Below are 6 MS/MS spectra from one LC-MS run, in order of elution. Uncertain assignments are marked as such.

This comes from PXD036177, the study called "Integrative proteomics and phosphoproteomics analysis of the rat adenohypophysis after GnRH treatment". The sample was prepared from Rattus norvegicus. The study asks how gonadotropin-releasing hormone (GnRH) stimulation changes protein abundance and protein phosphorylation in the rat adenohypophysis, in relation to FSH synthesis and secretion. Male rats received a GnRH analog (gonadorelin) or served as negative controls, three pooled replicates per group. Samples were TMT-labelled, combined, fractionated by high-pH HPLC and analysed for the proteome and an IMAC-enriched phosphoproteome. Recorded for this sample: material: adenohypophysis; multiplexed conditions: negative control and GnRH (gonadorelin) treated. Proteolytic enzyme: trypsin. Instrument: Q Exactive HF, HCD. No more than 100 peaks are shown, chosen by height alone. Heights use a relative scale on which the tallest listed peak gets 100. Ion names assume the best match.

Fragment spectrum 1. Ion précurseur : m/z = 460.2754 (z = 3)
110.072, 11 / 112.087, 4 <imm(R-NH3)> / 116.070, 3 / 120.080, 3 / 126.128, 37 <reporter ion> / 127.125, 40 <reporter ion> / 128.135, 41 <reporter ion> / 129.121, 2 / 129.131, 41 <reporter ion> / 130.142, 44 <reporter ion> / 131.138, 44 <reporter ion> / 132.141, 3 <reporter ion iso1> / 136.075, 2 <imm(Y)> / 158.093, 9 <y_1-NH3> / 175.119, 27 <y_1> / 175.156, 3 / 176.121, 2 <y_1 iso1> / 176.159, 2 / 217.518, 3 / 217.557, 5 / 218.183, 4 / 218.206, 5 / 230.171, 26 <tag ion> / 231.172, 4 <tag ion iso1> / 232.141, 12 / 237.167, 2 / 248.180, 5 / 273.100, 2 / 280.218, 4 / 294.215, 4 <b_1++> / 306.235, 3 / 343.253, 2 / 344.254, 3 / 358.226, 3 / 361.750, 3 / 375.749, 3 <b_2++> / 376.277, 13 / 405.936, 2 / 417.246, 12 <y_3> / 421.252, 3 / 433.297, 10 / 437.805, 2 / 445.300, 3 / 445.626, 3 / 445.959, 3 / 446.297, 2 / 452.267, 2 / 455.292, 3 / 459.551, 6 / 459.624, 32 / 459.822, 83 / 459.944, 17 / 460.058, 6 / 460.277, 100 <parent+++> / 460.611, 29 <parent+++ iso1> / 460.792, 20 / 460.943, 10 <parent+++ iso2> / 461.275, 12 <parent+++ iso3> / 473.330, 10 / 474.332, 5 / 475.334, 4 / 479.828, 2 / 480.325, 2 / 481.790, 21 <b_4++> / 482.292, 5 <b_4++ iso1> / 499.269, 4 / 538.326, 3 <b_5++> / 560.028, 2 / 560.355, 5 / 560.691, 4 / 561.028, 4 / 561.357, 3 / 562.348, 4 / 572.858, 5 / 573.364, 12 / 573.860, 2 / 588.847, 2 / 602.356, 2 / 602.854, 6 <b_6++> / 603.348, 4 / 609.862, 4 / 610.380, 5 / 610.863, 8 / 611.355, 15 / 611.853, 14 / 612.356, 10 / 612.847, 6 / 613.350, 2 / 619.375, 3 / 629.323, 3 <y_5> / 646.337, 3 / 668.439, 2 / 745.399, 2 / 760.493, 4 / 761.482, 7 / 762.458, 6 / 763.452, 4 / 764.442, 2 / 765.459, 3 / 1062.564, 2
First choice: [TMT6plex]-K[TMT6plex]YPDLER
Est. probability: 90%
Alternative assignments: none found
Molecular formula: C57[13C]8H105N13[15N]2O17; Share of listed intensity explained: 53%; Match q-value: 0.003; Residues whose order the peaks leave open: P3-D4

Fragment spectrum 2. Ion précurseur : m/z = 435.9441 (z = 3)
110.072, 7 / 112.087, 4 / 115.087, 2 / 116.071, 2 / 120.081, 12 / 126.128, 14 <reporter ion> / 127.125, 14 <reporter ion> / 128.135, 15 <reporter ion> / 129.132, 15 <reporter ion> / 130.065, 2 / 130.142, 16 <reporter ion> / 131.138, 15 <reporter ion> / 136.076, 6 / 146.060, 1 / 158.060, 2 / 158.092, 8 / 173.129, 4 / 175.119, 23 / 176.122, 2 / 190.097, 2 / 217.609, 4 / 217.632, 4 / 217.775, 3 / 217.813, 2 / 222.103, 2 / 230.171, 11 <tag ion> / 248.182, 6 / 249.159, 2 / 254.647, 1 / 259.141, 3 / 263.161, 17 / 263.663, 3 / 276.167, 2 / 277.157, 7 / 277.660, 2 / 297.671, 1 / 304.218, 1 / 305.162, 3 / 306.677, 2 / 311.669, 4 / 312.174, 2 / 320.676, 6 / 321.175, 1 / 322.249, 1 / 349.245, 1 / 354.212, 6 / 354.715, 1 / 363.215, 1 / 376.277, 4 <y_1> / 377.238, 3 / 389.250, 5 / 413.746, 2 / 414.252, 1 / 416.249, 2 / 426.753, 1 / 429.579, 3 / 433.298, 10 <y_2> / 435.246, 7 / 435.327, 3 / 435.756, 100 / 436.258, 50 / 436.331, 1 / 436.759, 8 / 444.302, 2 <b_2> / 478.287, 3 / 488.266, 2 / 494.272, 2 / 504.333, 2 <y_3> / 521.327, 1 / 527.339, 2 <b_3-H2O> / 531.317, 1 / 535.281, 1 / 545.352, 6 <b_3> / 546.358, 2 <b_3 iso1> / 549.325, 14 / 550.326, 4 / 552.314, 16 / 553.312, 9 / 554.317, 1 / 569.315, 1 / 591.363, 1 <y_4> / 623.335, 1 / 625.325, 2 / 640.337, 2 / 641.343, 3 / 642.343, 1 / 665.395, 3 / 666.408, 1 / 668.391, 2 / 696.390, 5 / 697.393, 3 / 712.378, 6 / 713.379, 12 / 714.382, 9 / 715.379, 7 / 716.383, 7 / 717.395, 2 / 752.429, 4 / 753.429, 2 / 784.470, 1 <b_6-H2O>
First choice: [TMT6plex]-TLTIGSAGK[TMT6plex]
Est. probability: 45%
Alternative assignments: [TMT6plex]-TITIGSAGK[TMT6plex], probability 45%
Likely also present: [TMT6plex]-WHSIYITR/3 at m/z 435.58, with y_1 175.119, y_2 276.167, y_3 389.250, y_4 552.314, b_2 553.312, b_3 640.337, y_5 665.395, y_6 752.429, b_4 753.429

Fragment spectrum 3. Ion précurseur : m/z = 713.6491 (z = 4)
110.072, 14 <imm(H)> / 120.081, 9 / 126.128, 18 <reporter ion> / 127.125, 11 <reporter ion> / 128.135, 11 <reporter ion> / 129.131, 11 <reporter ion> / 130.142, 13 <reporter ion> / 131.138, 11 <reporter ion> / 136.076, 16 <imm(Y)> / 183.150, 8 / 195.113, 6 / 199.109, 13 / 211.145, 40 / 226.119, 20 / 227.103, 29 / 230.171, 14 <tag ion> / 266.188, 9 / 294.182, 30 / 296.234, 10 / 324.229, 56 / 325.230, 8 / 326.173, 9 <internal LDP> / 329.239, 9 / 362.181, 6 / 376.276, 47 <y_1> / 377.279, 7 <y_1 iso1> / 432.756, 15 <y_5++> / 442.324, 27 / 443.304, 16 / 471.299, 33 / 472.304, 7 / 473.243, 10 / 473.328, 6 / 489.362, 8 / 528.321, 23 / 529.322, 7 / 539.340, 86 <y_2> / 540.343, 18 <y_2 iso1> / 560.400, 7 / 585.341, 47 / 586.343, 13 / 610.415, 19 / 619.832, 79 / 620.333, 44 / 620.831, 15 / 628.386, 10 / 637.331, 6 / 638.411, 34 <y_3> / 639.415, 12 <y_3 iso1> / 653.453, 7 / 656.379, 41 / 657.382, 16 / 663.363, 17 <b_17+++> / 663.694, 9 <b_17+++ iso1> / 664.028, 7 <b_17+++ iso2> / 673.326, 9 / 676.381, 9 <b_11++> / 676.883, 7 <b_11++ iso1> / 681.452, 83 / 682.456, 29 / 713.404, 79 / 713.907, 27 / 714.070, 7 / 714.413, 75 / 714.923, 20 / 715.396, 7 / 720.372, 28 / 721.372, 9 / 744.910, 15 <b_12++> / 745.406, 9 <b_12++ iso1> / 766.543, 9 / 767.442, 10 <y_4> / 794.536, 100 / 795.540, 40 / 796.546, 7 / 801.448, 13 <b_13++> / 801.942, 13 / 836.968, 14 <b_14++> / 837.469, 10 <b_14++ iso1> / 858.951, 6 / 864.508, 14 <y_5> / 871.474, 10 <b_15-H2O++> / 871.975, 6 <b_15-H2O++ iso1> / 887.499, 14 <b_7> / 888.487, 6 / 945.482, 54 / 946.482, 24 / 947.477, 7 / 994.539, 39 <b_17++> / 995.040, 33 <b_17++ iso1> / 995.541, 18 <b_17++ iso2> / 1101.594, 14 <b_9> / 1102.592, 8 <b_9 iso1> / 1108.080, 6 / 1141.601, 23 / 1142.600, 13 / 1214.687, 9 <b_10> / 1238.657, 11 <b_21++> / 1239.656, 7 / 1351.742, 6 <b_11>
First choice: [TMT6plex]-LLGTSADVDIHHLASLDPEVYK[TMT6plex]
Est. probability: 99%
Alternative assignments: none found
Molecular formula: C123[13C]8H209N29[15N]2O39; Share of listed intensity explained: 32%; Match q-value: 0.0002; Residues whose order the peaks leave open: L1-D7, V8-D9, S15-D17

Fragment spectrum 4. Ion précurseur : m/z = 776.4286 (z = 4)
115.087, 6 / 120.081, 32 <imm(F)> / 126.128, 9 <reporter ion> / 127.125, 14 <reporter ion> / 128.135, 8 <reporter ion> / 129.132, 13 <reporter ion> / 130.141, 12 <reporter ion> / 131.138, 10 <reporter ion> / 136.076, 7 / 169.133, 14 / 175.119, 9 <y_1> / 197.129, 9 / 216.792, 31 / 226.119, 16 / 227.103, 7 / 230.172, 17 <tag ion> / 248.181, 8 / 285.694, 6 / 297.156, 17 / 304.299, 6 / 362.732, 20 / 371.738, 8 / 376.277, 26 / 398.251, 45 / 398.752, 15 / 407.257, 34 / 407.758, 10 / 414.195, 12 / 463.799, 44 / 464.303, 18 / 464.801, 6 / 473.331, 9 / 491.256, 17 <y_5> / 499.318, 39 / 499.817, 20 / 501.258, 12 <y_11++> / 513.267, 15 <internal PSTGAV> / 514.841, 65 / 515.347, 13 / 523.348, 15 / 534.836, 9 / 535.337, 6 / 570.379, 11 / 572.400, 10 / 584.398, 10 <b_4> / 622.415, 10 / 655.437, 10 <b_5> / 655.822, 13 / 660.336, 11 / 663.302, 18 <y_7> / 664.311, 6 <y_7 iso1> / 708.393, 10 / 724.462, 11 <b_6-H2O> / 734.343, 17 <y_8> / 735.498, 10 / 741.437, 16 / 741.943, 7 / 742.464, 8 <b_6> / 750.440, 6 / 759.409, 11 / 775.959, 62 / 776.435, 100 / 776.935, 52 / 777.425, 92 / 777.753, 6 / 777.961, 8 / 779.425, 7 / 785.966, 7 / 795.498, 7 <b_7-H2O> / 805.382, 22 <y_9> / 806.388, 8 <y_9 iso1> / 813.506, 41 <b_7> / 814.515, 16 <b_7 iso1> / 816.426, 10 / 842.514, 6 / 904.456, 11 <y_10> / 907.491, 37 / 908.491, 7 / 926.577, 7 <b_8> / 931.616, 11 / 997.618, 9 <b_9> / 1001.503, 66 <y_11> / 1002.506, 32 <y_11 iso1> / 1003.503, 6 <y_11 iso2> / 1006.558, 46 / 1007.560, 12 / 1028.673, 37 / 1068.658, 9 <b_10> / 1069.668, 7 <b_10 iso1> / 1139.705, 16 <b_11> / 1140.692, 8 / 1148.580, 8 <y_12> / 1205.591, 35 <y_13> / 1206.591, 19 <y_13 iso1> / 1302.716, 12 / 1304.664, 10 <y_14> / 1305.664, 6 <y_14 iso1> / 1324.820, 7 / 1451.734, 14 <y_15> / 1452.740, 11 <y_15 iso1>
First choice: [TMT6plex]-ALAVASALAAAPSTGAVFVGFPVAAGDSASAR
Est. probability: 99%
Alternative assignments: none found
Molecular formula: C136[13C]4H225N36[15N]O42; Share of listed intensity explained: 34%; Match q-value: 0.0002; Residues whose order the peaks leave open: A1-V4, P12-V17, G26-D27, S28-A31

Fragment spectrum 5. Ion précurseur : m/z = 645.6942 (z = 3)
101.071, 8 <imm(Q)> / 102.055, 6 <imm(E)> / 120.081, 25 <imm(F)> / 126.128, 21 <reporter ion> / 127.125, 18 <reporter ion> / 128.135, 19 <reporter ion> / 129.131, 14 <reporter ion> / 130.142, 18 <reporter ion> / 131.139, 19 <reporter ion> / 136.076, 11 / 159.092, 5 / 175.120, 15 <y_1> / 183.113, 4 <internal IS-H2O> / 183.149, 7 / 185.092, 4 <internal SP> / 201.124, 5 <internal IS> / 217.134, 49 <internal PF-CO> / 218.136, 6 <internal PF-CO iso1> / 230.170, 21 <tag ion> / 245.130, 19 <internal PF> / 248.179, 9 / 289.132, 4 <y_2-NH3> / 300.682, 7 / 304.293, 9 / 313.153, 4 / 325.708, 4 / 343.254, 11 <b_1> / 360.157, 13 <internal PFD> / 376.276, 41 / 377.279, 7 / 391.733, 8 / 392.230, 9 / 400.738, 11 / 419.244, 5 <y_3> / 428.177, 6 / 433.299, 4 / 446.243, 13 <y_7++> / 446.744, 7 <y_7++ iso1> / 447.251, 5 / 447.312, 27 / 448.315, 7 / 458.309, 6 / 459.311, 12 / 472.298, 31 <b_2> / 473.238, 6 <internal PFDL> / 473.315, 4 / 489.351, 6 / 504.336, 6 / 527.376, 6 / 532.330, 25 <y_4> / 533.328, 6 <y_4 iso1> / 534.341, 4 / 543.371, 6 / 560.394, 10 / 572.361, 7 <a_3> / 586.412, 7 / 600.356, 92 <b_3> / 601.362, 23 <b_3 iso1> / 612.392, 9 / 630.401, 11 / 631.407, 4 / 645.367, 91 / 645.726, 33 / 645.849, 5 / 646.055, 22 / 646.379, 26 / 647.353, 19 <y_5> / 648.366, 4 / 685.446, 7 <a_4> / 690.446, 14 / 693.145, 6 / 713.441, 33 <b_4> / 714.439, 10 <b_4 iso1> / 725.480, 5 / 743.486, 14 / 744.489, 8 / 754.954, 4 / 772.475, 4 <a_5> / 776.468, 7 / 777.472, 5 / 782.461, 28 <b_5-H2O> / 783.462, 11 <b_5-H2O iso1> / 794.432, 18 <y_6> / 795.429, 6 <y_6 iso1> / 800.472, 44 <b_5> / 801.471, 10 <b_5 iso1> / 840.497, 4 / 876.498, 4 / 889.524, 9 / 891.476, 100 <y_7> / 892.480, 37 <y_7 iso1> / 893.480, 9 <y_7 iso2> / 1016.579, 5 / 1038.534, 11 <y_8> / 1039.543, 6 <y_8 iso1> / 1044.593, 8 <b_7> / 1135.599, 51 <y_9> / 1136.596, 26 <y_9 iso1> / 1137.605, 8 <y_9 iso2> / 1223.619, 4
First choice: [TMT6plex]-LEQISPFPFDLIMR
Est. probability: 99%
Alternative assignments: none found
Molecular formula: C88[13C]4H144N19[15N]O23S; Share of listed intensity explained: 64%; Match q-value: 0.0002; Organism: Rattus norvegicus; Residues whose order the peaks leave open: I12-M13
Likely also present: [TMT6plex]-SLLSLPNTDYIQLLSEIAK[TMT6plex]/4 at m/z 644.88, with y_1 376.276, y_2 447.312, b_3 543.371, y_3 560.394, b_4 630.401, b_5 743.486, y_5 776.468

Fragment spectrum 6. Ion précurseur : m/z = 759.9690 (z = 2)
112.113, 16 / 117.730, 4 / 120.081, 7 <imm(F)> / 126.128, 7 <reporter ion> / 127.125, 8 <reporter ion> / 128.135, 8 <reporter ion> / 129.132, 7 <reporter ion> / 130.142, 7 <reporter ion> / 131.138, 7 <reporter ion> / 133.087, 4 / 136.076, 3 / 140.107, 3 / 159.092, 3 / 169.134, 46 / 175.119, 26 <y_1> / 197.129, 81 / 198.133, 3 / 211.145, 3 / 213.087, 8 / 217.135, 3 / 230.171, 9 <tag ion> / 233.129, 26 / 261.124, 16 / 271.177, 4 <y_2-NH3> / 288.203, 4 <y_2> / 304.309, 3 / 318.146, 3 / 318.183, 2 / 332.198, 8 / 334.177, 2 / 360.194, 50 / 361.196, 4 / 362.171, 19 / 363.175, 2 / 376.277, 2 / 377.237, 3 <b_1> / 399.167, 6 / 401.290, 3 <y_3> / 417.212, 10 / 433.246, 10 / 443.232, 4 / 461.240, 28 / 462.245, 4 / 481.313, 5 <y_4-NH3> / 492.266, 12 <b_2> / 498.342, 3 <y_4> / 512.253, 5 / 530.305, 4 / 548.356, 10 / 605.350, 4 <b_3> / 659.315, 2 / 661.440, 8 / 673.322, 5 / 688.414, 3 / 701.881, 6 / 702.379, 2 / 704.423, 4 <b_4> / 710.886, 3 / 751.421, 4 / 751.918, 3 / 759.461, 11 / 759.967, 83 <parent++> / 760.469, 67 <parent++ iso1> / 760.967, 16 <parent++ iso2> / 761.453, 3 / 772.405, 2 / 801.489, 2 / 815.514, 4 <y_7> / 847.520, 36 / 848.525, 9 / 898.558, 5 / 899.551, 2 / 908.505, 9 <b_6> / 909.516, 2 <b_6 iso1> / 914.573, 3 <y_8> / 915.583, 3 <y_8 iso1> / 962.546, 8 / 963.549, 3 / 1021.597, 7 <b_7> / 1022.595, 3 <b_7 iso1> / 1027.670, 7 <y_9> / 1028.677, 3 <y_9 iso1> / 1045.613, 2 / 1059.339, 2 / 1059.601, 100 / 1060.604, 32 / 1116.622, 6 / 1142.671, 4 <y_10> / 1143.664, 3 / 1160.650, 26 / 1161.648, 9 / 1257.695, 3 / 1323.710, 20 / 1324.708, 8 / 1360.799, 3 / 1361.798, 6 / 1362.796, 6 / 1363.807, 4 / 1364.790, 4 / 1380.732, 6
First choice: [TMT6plex]-FDLVGFIPLLR
Est. probability: 90%
Alternative assignments: none found
Molecular formula: C72[13C]4H120N15[15N]O16; Share of listed intensity explained: 31%; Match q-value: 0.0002; Organism: Rattus norvegicus; Residues whose order the peaks leave open: G5-F6